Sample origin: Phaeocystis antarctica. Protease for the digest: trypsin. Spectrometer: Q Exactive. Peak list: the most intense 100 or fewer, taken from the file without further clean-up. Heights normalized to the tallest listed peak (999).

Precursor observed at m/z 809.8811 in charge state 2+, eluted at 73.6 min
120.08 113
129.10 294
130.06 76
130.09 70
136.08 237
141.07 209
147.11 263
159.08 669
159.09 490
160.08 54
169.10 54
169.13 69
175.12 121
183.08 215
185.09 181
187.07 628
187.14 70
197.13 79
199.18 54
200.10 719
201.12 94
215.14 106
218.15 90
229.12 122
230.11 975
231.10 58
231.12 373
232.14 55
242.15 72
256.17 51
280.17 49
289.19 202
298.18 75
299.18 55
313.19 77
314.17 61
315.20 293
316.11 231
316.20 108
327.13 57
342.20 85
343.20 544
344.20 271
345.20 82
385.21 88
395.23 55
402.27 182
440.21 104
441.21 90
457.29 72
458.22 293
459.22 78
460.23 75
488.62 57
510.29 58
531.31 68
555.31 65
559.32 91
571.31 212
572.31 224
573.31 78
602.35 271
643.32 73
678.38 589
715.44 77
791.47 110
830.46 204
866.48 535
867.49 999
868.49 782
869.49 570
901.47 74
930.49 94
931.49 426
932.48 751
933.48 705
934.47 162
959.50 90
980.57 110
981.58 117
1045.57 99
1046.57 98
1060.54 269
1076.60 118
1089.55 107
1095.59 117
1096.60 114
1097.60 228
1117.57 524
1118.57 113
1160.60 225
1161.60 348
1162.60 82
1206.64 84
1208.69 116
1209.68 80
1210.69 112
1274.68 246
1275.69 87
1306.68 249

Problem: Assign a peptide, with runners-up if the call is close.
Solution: GEEWGTEDIAEIAAK
ID confidence: 99%

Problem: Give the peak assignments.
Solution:
129.10	y1-H2O
130.09	y1-NH3
147.11	y1
159.08	a2
159.09	Imm-W
160.08	a2 isotope
187.07	b2
201.12	y2-NH3
218.15	y2
256.17	internal IAA
289.19	y3
314.17	internal IAE
316.11	b3
385.21	internal AEIA
402.27	y4
531.31	y5
602.35	y6
643.32	y12-H2O 2+
715.44	y7
830.46	y8
959.50	y9
1060.54	y10
1117.57	y11
1118.57	y11 isotope
Probable second peptide in the scan: AQITEGEVLPSVTFK/2 at m/z 809.94, with b2 200.10, b3 313.19, y3 395.23, y6 678.38, y7 791.47, y12 1306.68